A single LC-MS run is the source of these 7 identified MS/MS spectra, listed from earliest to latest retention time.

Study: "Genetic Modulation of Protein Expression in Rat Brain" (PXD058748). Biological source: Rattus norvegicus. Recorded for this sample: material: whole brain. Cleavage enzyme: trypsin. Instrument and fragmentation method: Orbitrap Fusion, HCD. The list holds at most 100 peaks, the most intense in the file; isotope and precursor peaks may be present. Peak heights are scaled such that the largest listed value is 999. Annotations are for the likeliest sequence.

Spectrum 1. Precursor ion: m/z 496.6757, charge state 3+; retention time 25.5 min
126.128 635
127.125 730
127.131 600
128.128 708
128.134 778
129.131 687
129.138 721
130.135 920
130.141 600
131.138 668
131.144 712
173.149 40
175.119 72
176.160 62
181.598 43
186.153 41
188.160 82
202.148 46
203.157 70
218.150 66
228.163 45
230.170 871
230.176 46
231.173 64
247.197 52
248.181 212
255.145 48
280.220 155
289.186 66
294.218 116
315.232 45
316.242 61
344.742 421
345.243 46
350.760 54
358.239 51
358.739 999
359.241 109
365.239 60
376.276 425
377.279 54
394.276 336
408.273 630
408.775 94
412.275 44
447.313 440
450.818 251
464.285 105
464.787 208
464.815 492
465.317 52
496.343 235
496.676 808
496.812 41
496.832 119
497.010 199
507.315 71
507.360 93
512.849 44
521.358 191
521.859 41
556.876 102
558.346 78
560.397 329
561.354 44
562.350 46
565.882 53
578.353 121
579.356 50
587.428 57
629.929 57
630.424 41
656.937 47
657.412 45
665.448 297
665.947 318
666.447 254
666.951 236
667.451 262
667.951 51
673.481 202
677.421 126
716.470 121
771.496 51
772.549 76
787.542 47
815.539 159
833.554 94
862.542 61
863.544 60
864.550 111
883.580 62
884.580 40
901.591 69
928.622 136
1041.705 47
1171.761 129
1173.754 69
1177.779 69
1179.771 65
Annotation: 126.128 (reporter ion) | 127.125 (reporter ion) | 127.131 (reporter ion) | 128.128 (reporter ion) | 128.134 (reporter ion) | 129.131 (reporter ion) | 129.138 (reporter ion) | 130.135 (reporter ion) | 130.141 (reporter ion) | 131.138 (reporter ion) | 131.144 (reporter ion) | 230.170 (tag ion) | 231.173 (tag ion iso1) | 294.218 (b1(2+)) | 358.739 (b2(2+)) | 359.241 (b2(2+) iso1) | 376.276 (y1) | 377.279 (y1 iso1) | 408.273 (b3(2+)) | 408.775 (b3(2+) iso1) | 447.313 (y2) | 464.815 (b4(2+)) | 465.317 (b4(2+) iso1) | 496.676 (precursor(3+)) | 497.010 (precursor(3+) iso1) | 512.849 (b5-NH3(2+)) | 521.358 (b5(2+)) | 521.859 (b5(2+) iso1) | 556.876 (b6(2+)) | 560.397 (y3) | 587.428 (b1) | 673.481 (y4) | 716.470 (b2) | 772.549 (y5) | 787.542 (a3) | 815.539 (b3) | 883.580 (y6-H2O) | 884.580 (y6-H2O iso1) | 901.591 (y6) | 928.622 (b4) | 1041.705 (b5)
Top candidate: [TMT6plex]-K[TMT6plex]EVIIAK[TMT6plex] - near certain
Elemental formula: C61[13C]12H129N12[15N]3O16
Mass error: -0.2 ppm
Neutral mass: 1487.005 Da

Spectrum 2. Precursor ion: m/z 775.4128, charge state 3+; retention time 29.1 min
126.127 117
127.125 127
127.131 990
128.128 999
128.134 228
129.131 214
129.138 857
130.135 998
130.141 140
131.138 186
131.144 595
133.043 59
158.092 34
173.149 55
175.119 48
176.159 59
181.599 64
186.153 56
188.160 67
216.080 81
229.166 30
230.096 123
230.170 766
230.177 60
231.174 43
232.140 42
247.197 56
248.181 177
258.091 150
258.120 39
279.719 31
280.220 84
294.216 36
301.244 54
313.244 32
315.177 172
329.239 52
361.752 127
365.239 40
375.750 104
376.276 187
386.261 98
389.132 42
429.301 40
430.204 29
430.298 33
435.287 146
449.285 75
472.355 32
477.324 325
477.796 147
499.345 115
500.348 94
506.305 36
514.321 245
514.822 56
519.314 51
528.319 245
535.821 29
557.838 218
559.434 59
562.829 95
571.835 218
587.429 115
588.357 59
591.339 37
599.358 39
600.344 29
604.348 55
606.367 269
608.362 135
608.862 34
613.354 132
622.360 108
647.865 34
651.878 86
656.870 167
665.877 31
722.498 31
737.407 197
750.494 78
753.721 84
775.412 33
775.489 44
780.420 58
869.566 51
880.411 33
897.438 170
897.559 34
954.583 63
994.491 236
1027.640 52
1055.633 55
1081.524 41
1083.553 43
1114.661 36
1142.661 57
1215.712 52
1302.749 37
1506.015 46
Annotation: 126.127 (reporter ion) | 127.125 (reporter ion) | 127.131 (reporter ion) | 128.128 (reporter ion) | 128.134 (reporter ion) | 129.131 (reporter ion) | 129.138 (reporter ion) | 130.135 (reporter ion) | 130.141 (reporter ion) | 131.138 (reporter ion) | 131.144 (reporter ion) | 133.043 (imm C(cam)) | 230.096 (internal-PC[Carbamidomethyl]-CO) | 230.170 (tag ion) | 231.174 (tag ion iso1) | 258.091 (internal-PC[Carbamidomethyl]) | 294.216 (b1(2+)) | 375.750 (b2(2+)) | 376.276 (y1) | 389.132 (internal-PC[Carbamidomethyl]M) | 449.285 (b3(2+)) | 477.324 (y2) | 477.796 (b4(2+)) | 519.314 (b5-H2O(2+)) | 528.319 (b5(2+)) | 559.434 (a1) | 562.829 (b6-H2O(2+)) | 571.835 (b6(2+)) | 587.429 (b1) | 588.357 (y3-H2O) | 606.367 (y3) | 613.354 (b7-H2O(2+)) | 622.360 (b7(2+)) | 656.870 (b8-H2O(2+)) | 665.877 (b8(2+)) | 722.498 (a2) | 737.407 (y4) | 750.494 (b2) | 775.412 (precursor(3+)) | 869.566 (a3) | 880.411 (y5-NH3) | 897.438 (y5) | 897.559 (b3) | 954.583 (b4) | 994.491 (y6) | 1027.640 (a5) | 1055.633 (b5) | 1081.524 (y7) | 1114.661 (a6) | 1142.661 (b6)
Top candidate: [TMT6plex]-K[TMT6plex]YFGTSTSPC[Carbamidomethyl]METK[TMT6plex] - near certain
Elemental formula: C94[13C]12H169N20[15N]3O30S2
Mass error: +0.2 ppm
Neutral mass: 2323.217 Da

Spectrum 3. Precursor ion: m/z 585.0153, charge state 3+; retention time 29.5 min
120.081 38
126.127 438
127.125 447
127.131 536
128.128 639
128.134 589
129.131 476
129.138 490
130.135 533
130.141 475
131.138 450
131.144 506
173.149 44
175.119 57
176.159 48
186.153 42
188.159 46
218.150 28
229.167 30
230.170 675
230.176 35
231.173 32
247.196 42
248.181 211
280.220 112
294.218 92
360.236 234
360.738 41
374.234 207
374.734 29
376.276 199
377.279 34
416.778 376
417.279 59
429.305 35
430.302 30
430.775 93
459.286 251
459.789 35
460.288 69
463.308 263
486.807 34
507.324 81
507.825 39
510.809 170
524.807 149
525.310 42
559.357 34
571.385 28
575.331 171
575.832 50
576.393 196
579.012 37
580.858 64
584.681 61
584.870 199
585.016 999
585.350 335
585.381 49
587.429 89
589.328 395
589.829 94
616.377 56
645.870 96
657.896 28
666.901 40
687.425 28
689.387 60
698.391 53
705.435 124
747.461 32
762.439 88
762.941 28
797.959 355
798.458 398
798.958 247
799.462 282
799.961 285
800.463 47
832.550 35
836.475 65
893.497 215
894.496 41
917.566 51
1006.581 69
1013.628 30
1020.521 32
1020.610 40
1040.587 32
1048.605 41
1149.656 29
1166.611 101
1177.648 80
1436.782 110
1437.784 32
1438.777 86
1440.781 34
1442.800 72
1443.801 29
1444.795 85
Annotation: 126.127 (reporter ion) | 127.125 (reporter ion) | 127.131 (reporter ion) | 128.128 (reporter ion) | 128.134 (reporter ion) | 129.131 (reporter ion) | 129.138 (reporter ion) | 130.135 (reporter ion) | 130.141 (reporter ion) | 131.138 (reporter ion) | 131.144 (reporter ion) | 230.170 (tag ion) | 231.173 (tag ion iso1) | 294.218 (b1(2+)) | 374.234 (b2(2+)) | 374.734 (b2(2+) iso1) | 376.276 (y1) | 377.279 (y1 iso1) | 430.775 (b3(2+)) | 459.286 (b4(2+)) | 459.789 (b4(2+) iso1) | 463.308 (y2) | 524.807 (b5(2+)) | 525.310 (b5(2+) iso1) | 576.393 (y3) | 579.012 (precursor-H2O(3+)) | 585.016 (precursor(3+)) | 585.350 (precursor(3+) iso1) | 587.429 (b1) | 589.328 (b6(2+)) | 589.829 (b6(2+) iso1) | 645.870 (b7(2+)) | 687.425 (y4-H2O) | 689.387 (b8(2+)) | 705.435 (y4) | 747.461 (b2) | 832.550 (a3) | 836.475 (y5) | 893.497 (y6) | 894.496 (y6 iso1) | 917.566 (b4) | 1006.581 (y7) | 1020.610 (a5) | 1048.605 (b5) | 1149.656 (a6) | 1166.611 (y8) | 1177.648 (b6)
Top candidate: [TMT6plex]-K[TMT6plex]C[Carbamidomethyl]IGMELSK[TMT6plex] - near certain
Elemental formula: C68[13C]12H140N15[15N]3O20S2
Mass error: -0.3 ppm
Neutral mass: 1752.024 Da

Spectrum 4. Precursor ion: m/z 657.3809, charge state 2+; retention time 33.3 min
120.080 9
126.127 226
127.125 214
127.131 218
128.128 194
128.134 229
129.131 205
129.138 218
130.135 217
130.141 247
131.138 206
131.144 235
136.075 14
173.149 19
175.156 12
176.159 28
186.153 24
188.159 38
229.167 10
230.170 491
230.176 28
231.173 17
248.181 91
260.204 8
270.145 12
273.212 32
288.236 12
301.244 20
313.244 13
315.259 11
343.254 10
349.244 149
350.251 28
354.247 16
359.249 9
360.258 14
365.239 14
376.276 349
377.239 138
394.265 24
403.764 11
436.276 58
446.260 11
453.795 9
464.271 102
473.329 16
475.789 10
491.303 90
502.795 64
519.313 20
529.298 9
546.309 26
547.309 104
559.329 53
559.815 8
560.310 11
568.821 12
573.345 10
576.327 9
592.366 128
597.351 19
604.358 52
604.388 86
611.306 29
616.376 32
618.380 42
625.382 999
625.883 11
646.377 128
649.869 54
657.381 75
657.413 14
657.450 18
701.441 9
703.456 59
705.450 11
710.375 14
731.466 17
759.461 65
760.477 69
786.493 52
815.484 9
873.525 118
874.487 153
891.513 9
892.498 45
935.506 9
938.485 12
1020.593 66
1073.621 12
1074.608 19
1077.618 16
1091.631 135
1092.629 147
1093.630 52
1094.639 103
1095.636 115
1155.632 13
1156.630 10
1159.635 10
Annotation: 120.080 (imm F) | 126.127 (reporter ion) | 127.125 (reporter ion) | 127.131 (reporter ion) | 128.128 (reporter ion) | 128.134 (reporter ion) | 129.131 (reporter ion) | 129.138 (reporter ion) | 130.135 (reporter ion) | 130.141 (reporter ion) | 131.138 (reporter ion) | 131.144 (reporter ion) | 230.170 (tag ion) | 231.173 (tag ion iso1) | 349.244 (a1) | 359.249 (y1-NH3) | 376.276 (y1) | 377.239 (b1) | 436.276 (a2) | 446.260 (b2-H2O) | 464.271 (b2) | 491.303 (y2) | 547.309 (b3-CH4SO) | 604.388 (y3) | 611.306 (b3) | 625.382 (precursor-CH4SO(2+)) | 625.883 (precursor-CH4SO(2+) iso1) | 646.377 (b4-CH4SO) | 657.381 (precursor(2+)) | 703.456 (y4) | 710.375 (b4) | 759.461 (b5-CH4SO) | 786.493 (y5-CH4SO) | 873.525 (y6-CH4SO) | 874.487 (b6-CH4SO) | 938.485 (b6)
Top candidate: [TMT6plex]-FSM[Oxidation]VIDK[TMT6plex] - near certain
Elemental formula: C54[13C]8H102N10[15N]2O16S
Mass error: +0.5 ppm
Neutral mass: 1312.747 Da

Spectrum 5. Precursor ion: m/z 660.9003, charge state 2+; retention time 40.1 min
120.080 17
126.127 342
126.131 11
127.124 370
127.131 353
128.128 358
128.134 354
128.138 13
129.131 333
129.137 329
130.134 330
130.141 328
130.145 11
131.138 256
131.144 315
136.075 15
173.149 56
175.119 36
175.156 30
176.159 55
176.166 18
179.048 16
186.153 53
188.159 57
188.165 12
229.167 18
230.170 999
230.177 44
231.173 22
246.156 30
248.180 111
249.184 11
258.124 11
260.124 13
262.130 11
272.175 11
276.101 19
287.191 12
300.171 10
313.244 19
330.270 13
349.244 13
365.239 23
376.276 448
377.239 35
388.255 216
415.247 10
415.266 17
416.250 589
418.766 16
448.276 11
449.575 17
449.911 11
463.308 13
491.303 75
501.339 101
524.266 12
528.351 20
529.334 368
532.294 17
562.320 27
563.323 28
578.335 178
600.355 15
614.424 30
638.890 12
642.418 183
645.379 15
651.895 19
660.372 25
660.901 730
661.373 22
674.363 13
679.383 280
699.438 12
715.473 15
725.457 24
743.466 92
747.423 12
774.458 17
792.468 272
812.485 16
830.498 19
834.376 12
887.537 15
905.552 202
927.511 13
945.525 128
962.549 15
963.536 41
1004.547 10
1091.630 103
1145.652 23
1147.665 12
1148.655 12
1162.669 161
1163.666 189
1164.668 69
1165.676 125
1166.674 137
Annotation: 126.127 (reporter ion) | 126.131 (reporter ion) | 127.124 (reporter ion) | 127.131 (reporter ion) | 128.128 (reporter ion) | 128.134 (reporter ion) | 128.138 (reporter ion) | 129.131 (reporter ion) | 129.137 (reporter ion) | 130.134 (reporter ion) | 130.141 (reporter ion) | 130.145 (reporter ion) | 131.138 (reporter ion) | 131.144 (reporter ion) | 230.170 (tag ion) | 231.173 (tag ion iso1) | 376.276 (y1) | 388.255 (a1) | 416.250 (b1) | 491.303 (y2) | 501.339 (a2) | 529.334 (b2) | 578.335 (y3) | 614.424 (a3) | 642.418 (b3) | 651.895 (precursor-H2O(2+)) | 660.901 (precursor(2+)) | 661.373 (y4-H2O) | 679.383 (y4) | 715.473 (a4) | 725.457 (b4-H2O) | 743.466 (b4) | 774.458 (y5-H2O) | 792.468 (y5) | 812.485 (b5-H2O) | 830.498 (b5) | 887.537 (y6-H2O) | 905.552 (y6) | 927.511 (b6-H2O) | 945.525 (b6)
Top candidate: [TMT6plex]-WILTSDK[TMT6plex] - near certain
Elemental formula: C56[13C]8H103N11[15N]2O16
Mass error: +0.4 ppm
Neutral mass: 1319.786 Da

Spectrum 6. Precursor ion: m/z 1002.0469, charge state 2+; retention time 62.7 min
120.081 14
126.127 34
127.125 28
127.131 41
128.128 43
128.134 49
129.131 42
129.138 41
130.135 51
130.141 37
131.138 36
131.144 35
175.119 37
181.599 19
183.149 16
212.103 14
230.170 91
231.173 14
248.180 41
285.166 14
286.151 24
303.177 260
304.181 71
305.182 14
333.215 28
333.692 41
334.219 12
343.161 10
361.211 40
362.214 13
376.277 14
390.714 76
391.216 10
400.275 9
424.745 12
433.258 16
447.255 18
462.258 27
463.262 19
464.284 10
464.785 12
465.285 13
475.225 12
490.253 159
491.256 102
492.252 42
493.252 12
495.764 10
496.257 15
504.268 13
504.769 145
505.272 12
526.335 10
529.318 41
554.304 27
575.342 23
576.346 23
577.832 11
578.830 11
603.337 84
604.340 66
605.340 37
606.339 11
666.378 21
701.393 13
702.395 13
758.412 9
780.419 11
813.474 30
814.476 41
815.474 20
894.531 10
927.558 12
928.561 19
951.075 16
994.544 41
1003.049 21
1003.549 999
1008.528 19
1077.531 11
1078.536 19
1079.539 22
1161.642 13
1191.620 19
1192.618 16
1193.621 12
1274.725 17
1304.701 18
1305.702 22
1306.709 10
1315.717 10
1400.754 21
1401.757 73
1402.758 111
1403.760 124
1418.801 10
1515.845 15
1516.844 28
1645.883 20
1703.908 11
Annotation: 126.127 (reporter ion) | 127.125 (reporter ion) | 127.131 (reporter ion) | 128.128 (reporter ion) | 128.134 (reporter ion) | 129.131 (reporter ion) | 129.138 (reporter ion) | 130.135 (reporter ion) | 130.141 (reporter ion) | 131.138 (reporter ion) | 131.144 (reporter ion) | 175.119 (y1) | 230.170 (tag ion) | 231.173 (tag ion iso1) | 285.166 (y2-H2O) | 286.151 (y2-NH3) | 303.177 (y2) | 304.181 (y2 iso1) | 305.182 (y2 iso2) | 333.215 (a1) | 334.219 (a1 iso1) | 361.211 (b1) | 362.214 (b1 iso1) | 462.258 (a2) | 475.225 (y4) | 490.253 (b2) | 491.256 (b2 iso1) | 575.342 (a3) | 603.337 (b3) | 604.340 (b3 iso1) | 605.340 (b3 iso2) | 606.339 (b3 iso3) | 701.393 (y6) | 813.474 (b5) | 1077.531 (y10) | 1400.754 (y13)
Top candidate: [TMT6plex]-MELPIISSAMLIGDQR - near certain
Elemental formula: C84[13C]4H152N21[15N]O26S2
Mass error: -0.1 ppm
Neutral mass: 2002.079 Da

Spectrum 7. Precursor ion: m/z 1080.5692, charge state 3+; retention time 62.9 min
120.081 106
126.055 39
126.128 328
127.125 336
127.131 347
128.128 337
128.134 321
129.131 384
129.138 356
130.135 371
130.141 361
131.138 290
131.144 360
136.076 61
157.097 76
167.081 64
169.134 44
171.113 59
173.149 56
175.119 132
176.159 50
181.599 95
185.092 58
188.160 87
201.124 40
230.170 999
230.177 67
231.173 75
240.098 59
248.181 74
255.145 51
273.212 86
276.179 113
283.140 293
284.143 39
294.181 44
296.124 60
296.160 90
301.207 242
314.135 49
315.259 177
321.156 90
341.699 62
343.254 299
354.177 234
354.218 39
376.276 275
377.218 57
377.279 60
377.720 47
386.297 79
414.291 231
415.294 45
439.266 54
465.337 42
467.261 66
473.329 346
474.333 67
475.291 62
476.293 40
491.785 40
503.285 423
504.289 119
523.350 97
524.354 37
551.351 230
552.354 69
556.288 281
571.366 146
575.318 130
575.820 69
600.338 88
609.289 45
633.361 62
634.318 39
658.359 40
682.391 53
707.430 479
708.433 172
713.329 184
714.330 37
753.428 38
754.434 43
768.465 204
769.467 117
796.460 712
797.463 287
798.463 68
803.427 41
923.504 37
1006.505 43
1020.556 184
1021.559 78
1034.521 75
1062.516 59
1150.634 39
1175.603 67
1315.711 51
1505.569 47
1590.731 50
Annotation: 120.081 (imm F) | 126.128 (reporter ion) | 127.125 (reporter ion) | 127.131 (reporter ion) | 128.128 (reporter ion) | 128.134 (reporter ion) | 129.131 (reporter ion) | 129.138 (reporter ion) | 130.135 (reporter ion) | 130.141 (reporter ion) | 131.138 (reporter ion) | 131.144 (reporter ion) | 230.170 (tag ion) | 231.173 (tag ion iso1) | 283.140 (internal-PGQ) | 284.143 (internal-PGQ iso1) | 294.181 (internal-PPV) | 296.124 (internal-PSE-H2O) | 296.160 (internal-PPT) | 314.135 (internal-PSE) | 315.259 (a1) | 343.254 (b1) | 354.177 (internal-PGQA) | 354.218 (y4(2+)) | 376.276 (y1) | 377.279 (y1 iso1) | 467.261 (internal-PGQAL) | 475.291 (a2) | 476.293 (a2 iso1) | 503.285 (b2) | 504.289 (b2 iso1) | 523.350 (y2) | 524.354 (y2 iso1) | 600.338 (b3) | 609.289 (internal-PPTPSE) | 658.359 (y10(2+)) | 707.430 (y4) | 708.433 (y4 iso1) | 768.465 (a5) | 769.467 (a5 iso1) | 796.460 (b5) | 797.463 (b5 iso1) | 798.463 (b5 iso2) | 923.504 (y6) | 1020.556 (y7) | 1021.559 (y7 iso1) | 1315.711 (y10)
Top candidate: [TMT6plex]-LC[Carbamidomethyl]PPVPGQALMDMVVSPPTPSEPSFK[TMT6plex] - very likely
Elemental formula: C140[13C]8H237N31[15N]2O41S3
Mass error: +0.4 ppm
Neutral mass: 3238.686 Da